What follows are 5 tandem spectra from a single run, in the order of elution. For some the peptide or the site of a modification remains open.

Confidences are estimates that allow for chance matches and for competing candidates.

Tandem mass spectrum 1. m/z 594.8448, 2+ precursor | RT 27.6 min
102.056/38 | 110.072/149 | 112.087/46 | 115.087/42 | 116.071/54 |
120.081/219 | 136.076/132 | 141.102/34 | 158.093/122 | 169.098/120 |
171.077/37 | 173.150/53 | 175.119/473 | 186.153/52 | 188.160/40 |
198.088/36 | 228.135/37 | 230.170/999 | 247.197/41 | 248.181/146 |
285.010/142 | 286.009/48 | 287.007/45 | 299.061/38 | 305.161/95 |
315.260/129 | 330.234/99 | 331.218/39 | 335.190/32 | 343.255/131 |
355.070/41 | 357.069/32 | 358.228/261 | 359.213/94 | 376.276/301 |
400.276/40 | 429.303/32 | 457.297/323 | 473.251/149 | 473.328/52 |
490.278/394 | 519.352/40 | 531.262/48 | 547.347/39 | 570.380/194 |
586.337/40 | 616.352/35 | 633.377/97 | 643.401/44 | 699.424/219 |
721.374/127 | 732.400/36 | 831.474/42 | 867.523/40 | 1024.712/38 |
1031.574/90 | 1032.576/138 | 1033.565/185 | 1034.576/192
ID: [TMT6plex]-QVLEPAFR (confidence 90%)
Fragment ions:
102.056/38 <imm(E)> | 110.072/149 <?> | 112.087/46 <imm(R-NH3)> | 115.087/42 <?> | 116.071/54 <?> |
120.081/219 <imm(F)> | 136.076/132 <?> | 141.102/34 <?> | 158.093/122 <y1-NH3> | 169.098/120 <?> |
171.077/37 <?> | 173.150/53 <?> | 175.119/473 <y1> | 186.153/52 <?> | 188.160/40 <?> |
198.088/36 <?> | 228.135/37 <?> | 230.170/999 <whole tag> | 247.197/41 <?> | 248.181/146 <?> |
285.010/142 <?> | 286.009/48 <?> | 287.007/45 <?> | 299.061/38 <?> | 305.161/95 <y2-NH3> |
315.260/129 <?> | 330.234/99 <a1> | 331.218/39 <?> | 335.190/32 <?> | 343.255/131 <?> |
355.070/41 <?> | 357.069/32 <?> | 358.228/261 <b1> | 359.213/94 <?> | 376.276/301 <?> |
400.276/40 <?> | 429.303/32 <a2> | 457.297/323 <b2> | 473.251/149 <y4-NH3> | 473.328/52 <?> |
490.278/394 <y4> | 519.352/40 <?> | 531.262/48 <?> | 547.347/39 <?> | 570.380/194 <b3> |
586.337/40 <prec-NH3(2+)> | 616.352/35 <?> | 633.377/97 <?> | 643.401/44 <?> | 699.424/219 <b4> |
721.374/127 <?> | 732.400/36 <y6> | 831.474/42 <y7> | 867.523/40 <?> | 1024.712/38 <?> |
1031.574/90 <?> | 1032.576/138 <?> | 1033.565/185 <?> | 1034.576/192 <?>

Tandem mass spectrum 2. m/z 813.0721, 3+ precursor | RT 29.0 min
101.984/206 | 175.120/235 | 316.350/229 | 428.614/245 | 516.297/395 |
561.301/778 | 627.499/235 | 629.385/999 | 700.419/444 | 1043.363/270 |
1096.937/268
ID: [TMT6plex]-TTEM[Oxidation]EAEASSLQERLNNLR (confidence 60%); alternatively [TMT6plex]-GTAGLAGTDGETTTQGLDGLSER with an M+1 precursor (confidence 15%); alternatively something unlisted (confidence 25%)
Different peptides fit this precursor.
Fragment ions, assuming the first:
101.984/206 <?> | 175.120/235 <y1> | 316.350/229 <?> | 428.614/245 <?> | 516.297/395 <y4> |
561.301/778 <b3> | 627.499/235 <?> | 629.385/999 <y5> | 700.419/444 <?> | 1043.363/270 <?> |
1096.937/268 <?>

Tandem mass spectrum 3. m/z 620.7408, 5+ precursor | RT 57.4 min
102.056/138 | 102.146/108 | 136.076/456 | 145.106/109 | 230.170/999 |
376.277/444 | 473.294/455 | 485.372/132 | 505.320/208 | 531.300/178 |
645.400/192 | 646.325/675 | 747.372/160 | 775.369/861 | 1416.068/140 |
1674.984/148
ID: [TMT6plex]-ATEDELDK[TMT6plex]YSEALK[TMT6plex]DAQEK[TMT6plex] (confidence 90%)
Fragment ions:
102.056/138 <imm(E)> | 102.146/108 <?> | 136.076/456 <imm(Y)> | 145.106/109 <?> | 230.170/999 <whole tag> |
376.277/444 <y1> | 473.294/455 <int(DK[TMT6plex])> | 485.372/132 <?> | 505.320/208 <y2> | 531.300/178 <b3> |
645.400/192 <y7(2+)> | 646.325/675 <b4> | 747.372/160 <a5> | 775.369/861 <b5> | 1416.068/140 <?> |
1674.984/148 <?>

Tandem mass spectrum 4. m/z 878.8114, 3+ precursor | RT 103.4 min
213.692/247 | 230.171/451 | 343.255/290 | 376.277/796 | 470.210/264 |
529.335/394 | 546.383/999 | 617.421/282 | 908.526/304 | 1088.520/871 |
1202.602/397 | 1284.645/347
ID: [TMT6plex]-IWSNDQDITLPASFAEAGLK[TMT6plex] (confidence 90%)
Fragment ions:
213.692/247 <?> | 230.171/451 <whole tag> | 343.255/290 <b1> | 376.277/796 <y1> | 470.210/264 <?> |
529.335/394 <b2> | 546.383/999 <y3> | 617.421/282 <y4> | 908.526/304 <?> | 1088.520/871 <b7> |
1202.602/397 <?> | 1284.645/347 <b9-H2O>

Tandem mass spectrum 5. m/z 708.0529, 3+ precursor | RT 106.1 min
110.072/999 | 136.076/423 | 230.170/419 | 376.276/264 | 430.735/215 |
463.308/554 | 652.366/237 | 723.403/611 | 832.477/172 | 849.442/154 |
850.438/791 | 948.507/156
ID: [TMT6plex]-AFGFAHLESLLEDSK[TMT6plex] (confidence 90%)
Fragment ions:
110.072/999 <imm(H)> | 136.076/423 <?> | 230.170/419 <whole tag> | 376.276/264 <y1> | 430.735/215 <b6(2+)> |
463.308/554 <y2> | 652.366/237 <b4> | 723.403/611 <b5> | 832.477/172 <?> | 849.442/154 <?> |
850.438/791 <?> | 948.507/156 <?>

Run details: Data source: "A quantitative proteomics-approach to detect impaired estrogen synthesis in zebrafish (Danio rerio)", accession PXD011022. Species: Danio rerio. Tissue homogenized in urea/thiourea/CHAPS/TEAB; TCEP reduction, iodoacetamide alkylation, overnight trypsin digestion; TMT-6plex labelling and pooling; nanoLC gradient 5–95% acetonitrile, data-dependent acquisition on Q Exactive. Experimental condition: material: testis; time: 21 days exposure. Peptides were generated by digestion with trypsin. Measurements were performed with Q Exactive as the instrument.